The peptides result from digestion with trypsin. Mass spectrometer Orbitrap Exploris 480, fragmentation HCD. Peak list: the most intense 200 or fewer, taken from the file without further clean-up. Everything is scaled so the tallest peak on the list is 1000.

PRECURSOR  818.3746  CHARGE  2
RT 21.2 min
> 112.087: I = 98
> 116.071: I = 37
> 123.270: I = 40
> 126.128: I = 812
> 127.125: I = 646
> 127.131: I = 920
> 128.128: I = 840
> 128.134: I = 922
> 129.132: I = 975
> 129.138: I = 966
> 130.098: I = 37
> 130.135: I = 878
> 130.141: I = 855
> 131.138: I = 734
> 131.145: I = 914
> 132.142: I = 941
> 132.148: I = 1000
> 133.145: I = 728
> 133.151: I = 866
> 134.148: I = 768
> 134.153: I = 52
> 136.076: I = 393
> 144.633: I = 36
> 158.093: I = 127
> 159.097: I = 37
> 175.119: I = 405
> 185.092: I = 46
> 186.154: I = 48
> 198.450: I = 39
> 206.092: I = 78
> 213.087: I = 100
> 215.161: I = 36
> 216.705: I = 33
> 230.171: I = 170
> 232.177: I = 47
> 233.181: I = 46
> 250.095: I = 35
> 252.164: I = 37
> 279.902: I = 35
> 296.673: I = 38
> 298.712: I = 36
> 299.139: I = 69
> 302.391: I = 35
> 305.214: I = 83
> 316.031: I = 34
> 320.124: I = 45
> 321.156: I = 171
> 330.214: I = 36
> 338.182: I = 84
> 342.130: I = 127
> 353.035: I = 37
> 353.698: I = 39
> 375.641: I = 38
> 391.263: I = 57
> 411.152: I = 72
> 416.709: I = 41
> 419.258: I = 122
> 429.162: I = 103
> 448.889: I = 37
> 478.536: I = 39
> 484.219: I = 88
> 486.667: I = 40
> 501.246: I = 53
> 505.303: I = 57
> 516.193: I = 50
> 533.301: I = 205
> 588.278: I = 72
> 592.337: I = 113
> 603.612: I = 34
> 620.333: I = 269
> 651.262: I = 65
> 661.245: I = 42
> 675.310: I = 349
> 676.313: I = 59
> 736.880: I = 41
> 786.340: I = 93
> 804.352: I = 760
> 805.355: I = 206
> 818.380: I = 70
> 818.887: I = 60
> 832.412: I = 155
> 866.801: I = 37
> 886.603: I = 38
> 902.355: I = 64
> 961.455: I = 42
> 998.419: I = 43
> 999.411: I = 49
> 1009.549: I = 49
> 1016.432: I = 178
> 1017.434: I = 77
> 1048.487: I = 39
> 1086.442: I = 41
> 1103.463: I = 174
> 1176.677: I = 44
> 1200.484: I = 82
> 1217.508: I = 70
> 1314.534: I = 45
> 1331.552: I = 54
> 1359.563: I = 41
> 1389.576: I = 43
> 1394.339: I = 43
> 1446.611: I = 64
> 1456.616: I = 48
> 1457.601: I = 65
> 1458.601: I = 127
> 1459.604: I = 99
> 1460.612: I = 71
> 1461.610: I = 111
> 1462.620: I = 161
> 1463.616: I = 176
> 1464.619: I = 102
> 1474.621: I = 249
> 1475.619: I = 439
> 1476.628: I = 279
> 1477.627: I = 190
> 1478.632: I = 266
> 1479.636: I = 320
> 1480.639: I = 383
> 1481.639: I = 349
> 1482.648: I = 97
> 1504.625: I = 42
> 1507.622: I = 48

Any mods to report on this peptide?
Yes - a TMTpro tag on the N-terminus.

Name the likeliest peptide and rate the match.
[+304.2071]-NNSPDESSYYR
ID confidence: 99%

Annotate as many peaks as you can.
175.119 y1; 338.182 y2; 501.246 y3; 588.278 y4; 675.310 y5; 804.352 y6; 1016.432 y8; 1103.463 y9; 1217.508 y10; 419.258 b1; 533.301 b2; 620.333 b3; 832.412 b5; 961.455 b6; 1048.487 b7; 158.093 y1-NH3; 321.156 y2-NH3; 484.219 y3-NH3; 786.340 y6-H2O; 902.355 y7-NH3; 998.419 y8-H2O; 999.411 y8-NH3; 1086.442 y9-NH3; 1200.484 y10-NH3; 391.263 a1; 505.303 a2; 592.337 a3; 818.380 precursor++; 185.092 internal SP; 213.087 internal PD; 342.130 internal PDE; 429.162 internal SPDE; 516.193 internal PDESS; 112.087 imm R-NH3; 136.076 imm Y; 305.214 whole tag; 126.128 reporter; 127.125 reporter; 127.131 reporter; 128.128 reporter; 128.134 reporter; 129.132 reporter; 129.138 reporter; 130.135 reporter; 130.141 reporter; 131.138 reporter; 131.145 reporter; 132.142 reporter; 132.148 reporter; 133.145 reporter; 133.151 reporter; 134.148 reporter; 134.153 reporter; 159.097 y1-NH3 M+1; 676.313 y5 M+1; 805.355 y6 M+1; 818.887 precursor++ M+1; 1017.434 y8 M+1